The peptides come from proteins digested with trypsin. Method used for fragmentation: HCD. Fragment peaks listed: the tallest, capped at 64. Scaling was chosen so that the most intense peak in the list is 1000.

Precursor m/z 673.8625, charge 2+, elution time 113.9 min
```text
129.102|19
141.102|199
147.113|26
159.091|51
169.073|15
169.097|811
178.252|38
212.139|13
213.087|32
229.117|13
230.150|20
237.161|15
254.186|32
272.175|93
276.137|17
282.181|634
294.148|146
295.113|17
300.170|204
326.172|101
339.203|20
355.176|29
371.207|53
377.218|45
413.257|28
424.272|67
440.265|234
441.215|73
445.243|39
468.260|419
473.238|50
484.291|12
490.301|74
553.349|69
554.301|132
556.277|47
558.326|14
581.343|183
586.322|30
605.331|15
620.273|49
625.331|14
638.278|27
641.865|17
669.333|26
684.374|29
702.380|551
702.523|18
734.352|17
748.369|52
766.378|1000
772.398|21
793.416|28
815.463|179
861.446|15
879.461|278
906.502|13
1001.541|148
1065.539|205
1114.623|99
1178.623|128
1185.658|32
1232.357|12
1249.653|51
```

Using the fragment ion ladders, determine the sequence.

Precursor neutral mass is 1345.710 Da (m/z 673.8625, charge state 2+).

y-ion series, C-terminus onward, starting at 19.018 (water plus a proton):
y1 147.113: +128.095 = K
y2 294.148: +147.035 = M(+15.99)
y3 441.215: +147.067 = F
y4 554.301: +113.086 = L/I
y5 669.333: +115.032 = D
y6 766.378: +97.045 = P
y7 879.461: +113.083 = L/I
y8 1065.539: +186.078 = W
y9 1178.623: +113.084 = L/I
y10 1249.653: +71.030 = A
The whole peptide (MH+) lies 97.06 above the last y ion, matching P

b series (read from the N-terminus; start 1.007, a proton):
b2 169.097: +168.090 = possibly A + P
b3 282.181: +113.084 = L/I
b4 468.260: +186.079 = W
b5 581.343: +113.083 = L/I
b7 793.416: +212.073 = possibly D + P
b8 906.502: +113.086 = L/I
What remains between the final b ion and the whole peptide (MH+, less water)? 422.21 = a stretch that the mass alone does not identify

Peptide matched to the spectrum: PALWIPDLFM[+15.9949]K, computed mass 1345.710 Da. The ladders do not distinguish L from I.

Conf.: 99%
Assigned peaks: 129.10 [y1-18], 141.10 [a2], 147.11 [y1], 159.09 [W immonium], 169.10 [b2], 213.09 [int PD], 229.12 [int DL], 230.15 [y2-64], 254.19 [a3], 272.18 [int LW-28], 276.14 [y2-18], 282.18 [b3], 294.15 [y2], 300.17 [int LW], 326.17 [int IPD], 371.21 [int ALW], 377.22 [y3-64], 413.26 [int LWI], 440.27 [a4], 441.22 [y3], 468.26 [b4], 473.24 [int PDLF], 484.29 [int ALWI], 490.30 [y4-64], 553.35 [a5], 554.30 [y4], 581.34 [b5], 605.33 [y5-64], 620.27 [int PDLFM[+15.9949]], 625.33 [y10^2], 641.87 [precursor-64^2], 669.33 [y5], 702.38 [y6-64], 748.37 [y6-18], 766.38 [y6], 793.42 [b7], 815.46 [y7-64], 861.45 [y7-18], 879.46 [y7], 906.50 [b8], 1001.54 [y8-64], 1065.54 [y8], 1114.62 [y9-64], 1178.62 [y9], 1185.66 [y10-64], 1249.65 [y10]